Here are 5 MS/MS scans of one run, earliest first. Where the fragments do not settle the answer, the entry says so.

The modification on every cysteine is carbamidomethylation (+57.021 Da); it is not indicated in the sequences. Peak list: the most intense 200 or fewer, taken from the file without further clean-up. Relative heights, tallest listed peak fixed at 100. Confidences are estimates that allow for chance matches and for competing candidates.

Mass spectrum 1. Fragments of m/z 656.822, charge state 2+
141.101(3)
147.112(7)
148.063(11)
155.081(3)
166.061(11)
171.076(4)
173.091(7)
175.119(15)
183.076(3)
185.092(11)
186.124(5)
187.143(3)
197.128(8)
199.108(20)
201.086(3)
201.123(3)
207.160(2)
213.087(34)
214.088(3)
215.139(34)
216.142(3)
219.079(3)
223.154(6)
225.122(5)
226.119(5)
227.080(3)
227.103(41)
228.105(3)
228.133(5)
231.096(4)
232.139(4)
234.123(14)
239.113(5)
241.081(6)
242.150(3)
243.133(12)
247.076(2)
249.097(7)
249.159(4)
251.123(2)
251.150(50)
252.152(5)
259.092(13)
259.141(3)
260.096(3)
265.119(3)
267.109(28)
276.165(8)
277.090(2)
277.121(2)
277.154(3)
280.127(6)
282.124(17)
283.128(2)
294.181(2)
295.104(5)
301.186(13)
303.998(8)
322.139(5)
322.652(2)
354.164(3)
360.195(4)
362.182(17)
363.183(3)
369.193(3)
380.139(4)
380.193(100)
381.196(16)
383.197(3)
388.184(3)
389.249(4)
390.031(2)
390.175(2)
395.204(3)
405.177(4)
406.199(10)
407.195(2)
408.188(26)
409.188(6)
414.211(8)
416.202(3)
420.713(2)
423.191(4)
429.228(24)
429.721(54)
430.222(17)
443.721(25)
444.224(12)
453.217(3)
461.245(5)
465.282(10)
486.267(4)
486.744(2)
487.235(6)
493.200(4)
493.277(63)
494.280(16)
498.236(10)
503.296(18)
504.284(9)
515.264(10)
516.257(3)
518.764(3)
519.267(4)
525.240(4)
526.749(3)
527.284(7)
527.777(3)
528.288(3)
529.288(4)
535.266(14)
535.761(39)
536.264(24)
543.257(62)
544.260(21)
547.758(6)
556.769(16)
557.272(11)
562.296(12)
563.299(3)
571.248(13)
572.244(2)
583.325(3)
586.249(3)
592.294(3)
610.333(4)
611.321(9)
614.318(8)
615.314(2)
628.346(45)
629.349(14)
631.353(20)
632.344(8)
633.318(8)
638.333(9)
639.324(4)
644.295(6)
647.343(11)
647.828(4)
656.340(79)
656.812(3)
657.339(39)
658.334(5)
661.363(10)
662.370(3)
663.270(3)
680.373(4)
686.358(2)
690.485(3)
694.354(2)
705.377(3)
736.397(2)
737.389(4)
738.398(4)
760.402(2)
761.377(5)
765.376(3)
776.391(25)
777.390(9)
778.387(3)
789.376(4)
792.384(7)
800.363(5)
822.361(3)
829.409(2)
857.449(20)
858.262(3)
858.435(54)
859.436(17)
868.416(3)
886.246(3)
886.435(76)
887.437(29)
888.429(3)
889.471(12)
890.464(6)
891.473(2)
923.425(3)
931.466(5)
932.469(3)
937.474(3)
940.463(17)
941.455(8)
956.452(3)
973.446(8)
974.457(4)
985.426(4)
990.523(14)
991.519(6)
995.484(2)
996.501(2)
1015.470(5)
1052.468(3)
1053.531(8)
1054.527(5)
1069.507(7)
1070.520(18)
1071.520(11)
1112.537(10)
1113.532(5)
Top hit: ELPDPQ(+0.98)ESIQR (90%); else ELPDPQESIQ(+0.98)R (5%)
Molecular formula: C55H89N15O22 | Calculated mass: 1311.6307 Da
Explained peaks, assuming the first: y(1) = 175.119, a(2) = 215.139, a(2) isotope = 216.142, b(2)-H2O = 225.122, b(2) = 243.133, y(7)-H2O^2+ = 420.713, y(7)^2+ = 429.721, y(7)^2+ isotope = 430.222, y(4)-NH3 = 486.267, y(8)^2+ = 487.235, y(4) = 503.296, y(9)-H2O^2+ = 526.749, y(9)^2+ = 535.761, y(9)^2+ isotope = 536.264, y(10)^2+ = 592.294, y(5)-H2O = 614.318, y(5) = 632.344, precursor-H2O^2+ = 647.828, y(6) = 761.377, y(7) = 858.435, y(7) isotope = 859.436, y(8)-NH3 = 956.452, y(8) = 973.446, y(8) isotope = 974.457, y(9) = 1070.520, y(9) isotope = 1071.520

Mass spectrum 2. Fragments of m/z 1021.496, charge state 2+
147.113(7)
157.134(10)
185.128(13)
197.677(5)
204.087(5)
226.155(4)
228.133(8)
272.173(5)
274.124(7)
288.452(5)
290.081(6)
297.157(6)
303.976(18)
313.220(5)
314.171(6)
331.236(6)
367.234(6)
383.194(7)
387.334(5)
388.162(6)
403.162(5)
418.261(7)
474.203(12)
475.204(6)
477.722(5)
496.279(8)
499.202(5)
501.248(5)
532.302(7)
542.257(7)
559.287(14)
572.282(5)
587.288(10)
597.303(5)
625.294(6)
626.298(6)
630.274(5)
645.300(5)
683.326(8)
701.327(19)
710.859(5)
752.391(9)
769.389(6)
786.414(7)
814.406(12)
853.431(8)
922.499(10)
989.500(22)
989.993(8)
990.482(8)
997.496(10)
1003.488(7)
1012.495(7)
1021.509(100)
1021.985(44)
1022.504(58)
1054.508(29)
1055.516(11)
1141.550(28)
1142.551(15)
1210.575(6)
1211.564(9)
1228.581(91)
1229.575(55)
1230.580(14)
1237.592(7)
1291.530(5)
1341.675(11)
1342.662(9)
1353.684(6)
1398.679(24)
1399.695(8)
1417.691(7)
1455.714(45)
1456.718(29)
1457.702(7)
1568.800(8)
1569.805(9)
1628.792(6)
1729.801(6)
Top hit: ALECLGGISSGGSTGYNSALK (75%)
Explained peaks: y(1) = 147.113, a(2) = 157.134, b(2) = 185.128, int(LGG) = 228.133, int(CL) = 274.124, int(EC) = 290.081, b(3) = 314.171, y(3) = 331.236, int(CLGG) = 388.162, int(LEC) = 403.162, y(4) = 418.261, b(4) = 474.203, b(4) isotope = 475.204, y(5) = 532.302, a(5) = 559.287, b(5) = 587.288, b(6)-H2O = 626.298, b(7)-H2O = 683.326, b(7) = 701.327, y(7) = 752.391, a(8) = 786.414, b(8) = 814.406, y(8) = 853.431, y(10) = 997.496, precursor-H2O^2+ = 1012.495, y(11) = 1054.508, y(11) isotope = 1055.516, y(12) = 1141.550, y(12) isotope = 1142.551, y(13)-H2O = 1210.575, y(13)-NH3 = 1211.564, y(13) = 1228.581, y(13) isotope = 1229.575, y(13) 2nd isotope = 1230.580, y(14) = 1341.675, y(15) = 1398.679, y(15) isotope = 1399.695, y(16) = 1455.714, y(16) isotope = 1456.718, y(17) = 1568.800, y(17) isotope = 1569.805

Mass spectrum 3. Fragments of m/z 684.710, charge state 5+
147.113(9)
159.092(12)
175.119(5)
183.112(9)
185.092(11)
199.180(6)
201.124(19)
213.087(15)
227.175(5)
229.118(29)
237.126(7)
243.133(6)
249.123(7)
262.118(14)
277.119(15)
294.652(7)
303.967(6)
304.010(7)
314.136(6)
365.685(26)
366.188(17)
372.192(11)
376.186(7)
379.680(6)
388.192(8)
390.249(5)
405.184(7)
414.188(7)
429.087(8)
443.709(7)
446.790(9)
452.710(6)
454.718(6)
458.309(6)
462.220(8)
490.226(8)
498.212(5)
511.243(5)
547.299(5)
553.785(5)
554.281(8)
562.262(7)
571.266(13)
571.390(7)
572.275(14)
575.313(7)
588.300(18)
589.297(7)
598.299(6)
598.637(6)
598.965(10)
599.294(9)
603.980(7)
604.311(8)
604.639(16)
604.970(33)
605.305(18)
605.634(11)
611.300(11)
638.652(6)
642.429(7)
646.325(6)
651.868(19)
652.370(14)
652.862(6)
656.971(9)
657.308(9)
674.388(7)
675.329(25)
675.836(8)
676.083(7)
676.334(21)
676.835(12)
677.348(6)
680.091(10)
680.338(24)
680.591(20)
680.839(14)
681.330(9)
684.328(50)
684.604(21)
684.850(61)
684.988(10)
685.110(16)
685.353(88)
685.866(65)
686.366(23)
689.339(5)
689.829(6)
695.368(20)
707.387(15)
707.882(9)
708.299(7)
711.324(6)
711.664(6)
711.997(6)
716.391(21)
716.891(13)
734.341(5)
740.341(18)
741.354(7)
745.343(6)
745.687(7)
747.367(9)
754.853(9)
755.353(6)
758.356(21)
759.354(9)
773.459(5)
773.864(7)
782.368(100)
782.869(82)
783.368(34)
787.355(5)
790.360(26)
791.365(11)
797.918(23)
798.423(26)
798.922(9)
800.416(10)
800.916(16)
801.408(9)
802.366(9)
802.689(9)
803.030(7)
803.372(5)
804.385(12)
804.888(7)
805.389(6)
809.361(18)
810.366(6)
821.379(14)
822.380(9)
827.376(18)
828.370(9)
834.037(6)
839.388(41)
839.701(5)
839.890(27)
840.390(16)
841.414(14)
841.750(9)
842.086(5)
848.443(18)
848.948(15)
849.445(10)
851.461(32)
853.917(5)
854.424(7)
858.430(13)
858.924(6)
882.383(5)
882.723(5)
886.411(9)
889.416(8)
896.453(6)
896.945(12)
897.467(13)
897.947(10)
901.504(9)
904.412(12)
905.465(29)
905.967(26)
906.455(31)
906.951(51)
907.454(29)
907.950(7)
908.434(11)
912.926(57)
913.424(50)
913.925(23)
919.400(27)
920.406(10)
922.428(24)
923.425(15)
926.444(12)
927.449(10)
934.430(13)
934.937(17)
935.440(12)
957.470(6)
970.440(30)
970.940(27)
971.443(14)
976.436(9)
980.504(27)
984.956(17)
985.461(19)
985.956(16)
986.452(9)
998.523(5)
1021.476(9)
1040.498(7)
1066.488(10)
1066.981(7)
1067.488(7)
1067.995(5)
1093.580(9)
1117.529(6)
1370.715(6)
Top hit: VDRNSWQEGDTYTCVVMHEALHN(+0.98)HYTQK (35%); else VDRNSWQEGDTYTCVVMHEALHNHYTQ(+0.98)K (15%)
Explained peaks, assuming the first: y(1) = 147.113, imm(W) = 159.092, b(6)^2+ = 379.680, b(7)^2+ = 443.709, b(5) = 572.275, y(16)^3+ = 656.971, y(16)^3+ isotope = 657.308, y(11)^2+ = 689.829, y(17)^3+ = 711.324, y(17)^3+ isotope = 711.664, y(17)^3+ 2nd isotope = 711.997, b(6)-H2O = 740.341, b(6) = 758.356, b(6) isotope = 759.354, y(20)^3+ = 802.366, y(14)^2+ = 854.424, b(7) = 886.411, y(15)^2+ = 934.430, y(15)^2+ isotope = 934.937, y(15)^2+ 2nd isotope = 935.440, y(16)-NH3^2+ = 976.436, y(16)^2+ = 984.956, y(16)^2+ isotope = 985.461, y(16)^2+ 2nd isotope = 985.956, y(16)^2+ 3rd isotope = 986.452, y(17)^2+ = 1066.488, y(17)^2+ isotope = 1066.981, y(17)^2+ 2nd isotope = 1067.488, y(17)^2+ 3rd isotope = 1067.995

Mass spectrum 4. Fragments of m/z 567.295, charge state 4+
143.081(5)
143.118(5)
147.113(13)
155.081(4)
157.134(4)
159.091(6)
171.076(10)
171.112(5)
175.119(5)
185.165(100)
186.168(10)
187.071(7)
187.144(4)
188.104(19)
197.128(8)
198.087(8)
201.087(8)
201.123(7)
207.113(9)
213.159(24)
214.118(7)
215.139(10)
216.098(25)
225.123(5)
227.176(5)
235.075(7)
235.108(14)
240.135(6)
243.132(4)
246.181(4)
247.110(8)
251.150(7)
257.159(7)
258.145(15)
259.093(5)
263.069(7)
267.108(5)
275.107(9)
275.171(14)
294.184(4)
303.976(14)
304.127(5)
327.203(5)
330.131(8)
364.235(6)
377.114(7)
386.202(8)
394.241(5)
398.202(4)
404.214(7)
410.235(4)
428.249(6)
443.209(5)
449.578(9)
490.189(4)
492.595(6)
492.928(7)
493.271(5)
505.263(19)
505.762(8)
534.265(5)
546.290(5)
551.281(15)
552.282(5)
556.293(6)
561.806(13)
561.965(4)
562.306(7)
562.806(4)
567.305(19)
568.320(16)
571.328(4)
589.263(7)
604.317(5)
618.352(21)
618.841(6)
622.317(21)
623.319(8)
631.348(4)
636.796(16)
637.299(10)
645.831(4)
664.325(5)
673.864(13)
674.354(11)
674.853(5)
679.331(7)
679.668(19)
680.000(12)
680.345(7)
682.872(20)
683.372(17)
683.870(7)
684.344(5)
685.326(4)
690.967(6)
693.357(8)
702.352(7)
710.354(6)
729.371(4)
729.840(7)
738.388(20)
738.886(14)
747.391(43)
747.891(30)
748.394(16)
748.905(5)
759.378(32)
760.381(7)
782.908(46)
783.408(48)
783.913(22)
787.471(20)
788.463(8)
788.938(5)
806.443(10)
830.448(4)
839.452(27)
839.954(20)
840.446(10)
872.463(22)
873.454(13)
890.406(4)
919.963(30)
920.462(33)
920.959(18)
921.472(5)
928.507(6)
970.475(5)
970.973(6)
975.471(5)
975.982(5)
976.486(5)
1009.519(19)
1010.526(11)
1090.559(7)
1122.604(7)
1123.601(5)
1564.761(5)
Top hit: LVN(+0.98)TCLAEELLHIHAFEQK (70%); else LVNTCLAEELLHIHAFEQK selected as M+1 (5%)
Explained peaks, assuming the first: y(1) = 147.113, a(2) = 185.165, a(2) isotope = 186.168, int(AE) = 201.087, b(2) = 213.159, int(EL-CO) = 215.139, int(EL-H2O) = 225.123, int(LL) = 227.176, int(EL) = 243.132, int(LH) = 251.150, y(2)-H2O = 257.159, y(2)-NH3 = 258.145, int(EE) = 259.093, y(2) = 275.171, int(AEE) = 330.131, int(LLH) = 364.235, int(N(+0.98)TC) = 377.114, y(3)-H2O = 386.202, y(3) = 404.214, y(8)^2+ = 505.263, y(8)^2+ isotope = 505.762, y(4) = 551.281, y(4) isotope = 552.282, y(9)^2+ = 561.806, y(9)^2+ isotope = 562.306, y(9)^2+ 2nd isotope = 562.806, b(5) = 589.263, y(10)^2+ = 618.352, y(5) = 622.317, y(5) isotope = 623.319, y(11)-H2O^2+ = 673.864, y(11)-NH3^2+ = 674.354, y(11)-NH3^2+ isotope = 674.853, y(11)^2+ = 682.872, y(11)^2+ isotope = 683.372, y(11)^2+ 2nd isotope = 683.870, b(6)-H2O = 684.344, b(6) = 702.352, y(12)-H2O^2+ = 738.388, y(12)-H2O^2+ isotope = 738.886, y(12)^2+ = 747.391, y(12)^2+ isotope = 747.891, y(12)^2+ 2nd isotope = 748.394, y(6) = 759.378, y(6) isotope = 760.381, y(13)^2+ = 782.908, y(13)^2+ isotope = 783.408, y(13)^2+ 2nd isotope = 783.913, y(14)-H2O^2+ = 830.448, y(14)^2+ = 839.452, y(14)^2+ isotope = 839.954, y(7) = 872.463, y(8) = 1009.519, y(8) isotope = 1010.526, y(9) = 1122.604, y(9) isotope = 1123.601

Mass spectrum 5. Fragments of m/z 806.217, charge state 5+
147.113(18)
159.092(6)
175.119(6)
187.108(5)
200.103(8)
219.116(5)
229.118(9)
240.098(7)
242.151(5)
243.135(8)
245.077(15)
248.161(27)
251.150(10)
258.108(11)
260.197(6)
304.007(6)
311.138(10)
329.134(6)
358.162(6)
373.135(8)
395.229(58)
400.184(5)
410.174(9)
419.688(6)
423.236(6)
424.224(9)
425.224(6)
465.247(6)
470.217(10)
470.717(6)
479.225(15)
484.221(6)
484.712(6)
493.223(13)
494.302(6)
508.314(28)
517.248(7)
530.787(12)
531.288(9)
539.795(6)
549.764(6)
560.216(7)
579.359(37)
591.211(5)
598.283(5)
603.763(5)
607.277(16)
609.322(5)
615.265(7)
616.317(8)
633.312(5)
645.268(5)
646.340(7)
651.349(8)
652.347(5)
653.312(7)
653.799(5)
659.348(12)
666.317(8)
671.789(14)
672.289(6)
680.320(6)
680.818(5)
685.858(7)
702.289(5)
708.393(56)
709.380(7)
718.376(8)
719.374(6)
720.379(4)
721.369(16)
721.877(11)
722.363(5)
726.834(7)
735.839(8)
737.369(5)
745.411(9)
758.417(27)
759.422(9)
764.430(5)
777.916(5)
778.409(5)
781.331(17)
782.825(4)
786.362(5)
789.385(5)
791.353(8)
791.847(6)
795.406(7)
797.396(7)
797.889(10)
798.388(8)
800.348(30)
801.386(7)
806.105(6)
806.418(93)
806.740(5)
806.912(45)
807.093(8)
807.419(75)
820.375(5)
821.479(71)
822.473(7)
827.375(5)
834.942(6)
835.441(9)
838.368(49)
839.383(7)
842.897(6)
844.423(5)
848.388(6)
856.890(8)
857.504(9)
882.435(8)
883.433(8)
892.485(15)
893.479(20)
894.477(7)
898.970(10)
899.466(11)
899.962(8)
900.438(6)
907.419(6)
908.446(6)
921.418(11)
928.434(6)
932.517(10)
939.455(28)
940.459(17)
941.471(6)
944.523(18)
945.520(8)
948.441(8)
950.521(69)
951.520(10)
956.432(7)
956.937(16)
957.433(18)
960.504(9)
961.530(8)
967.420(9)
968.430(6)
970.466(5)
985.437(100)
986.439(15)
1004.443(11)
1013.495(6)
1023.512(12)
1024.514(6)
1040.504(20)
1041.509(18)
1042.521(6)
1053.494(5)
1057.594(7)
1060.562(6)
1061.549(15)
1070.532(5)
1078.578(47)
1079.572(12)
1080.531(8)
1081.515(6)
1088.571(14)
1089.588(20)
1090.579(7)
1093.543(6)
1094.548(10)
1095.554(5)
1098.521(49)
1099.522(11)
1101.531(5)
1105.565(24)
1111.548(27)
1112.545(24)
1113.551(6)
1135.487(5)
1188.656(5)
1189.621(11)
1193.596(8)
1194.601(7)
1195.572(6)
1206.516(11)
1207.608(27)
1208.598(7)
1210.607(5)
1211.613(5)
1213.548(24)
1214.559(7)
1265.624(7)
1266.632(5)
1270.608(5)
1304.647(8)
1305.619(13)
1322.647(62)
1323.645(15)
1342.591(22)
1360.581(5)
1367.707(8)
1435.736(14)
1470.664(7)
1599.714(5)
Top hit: DLTHSVLSPPRNLVVSSSDINSDGVLDEQELEALFTK selected as M+2 (85%)
Molecular formula: C174H282N46O63 | Calculated mass: 4024.0277 Da
Explained peaks: y(1) = 147.113, b(2) = 229.118, y(2) = 248.161, int(LDE) = 358.162, int(DEQ) = 373.135, y(3) = 395.229, y(4) = 508.314, y(9)-H2O^2+ = 530.787, y(9)-H2O^2+ isotope = 531.288, y(9)^2+ = 539.795, y(11)-NH3^2+ = 653.312, b(12)^2+ = 659.348, y(6) = 708.393, y(12)^2+ = 718.376, y(7) = 821.479, b(17)-NH3^2+ = 893.479, y(8)-H2O = 932.517, y(8) = 950.521, y(8) isotope = 951.520, y(9)-H2O = 1060.562, y(9)-NH3 = 1061.549, y(9) = 1078.578, y(10)-H2O = 1189.621, y(11)-H2O = 1304.647, y(11)-NH3 = 1305.619, y(11) = 1322.647, y(11) isotope = 1323.645, y(12) = 1435.736

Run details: Sample species: Bos taurus. Peptides were generated by digestion with trypsin. The fragmentation method was HCD, and the measurements were made on Q Exactive.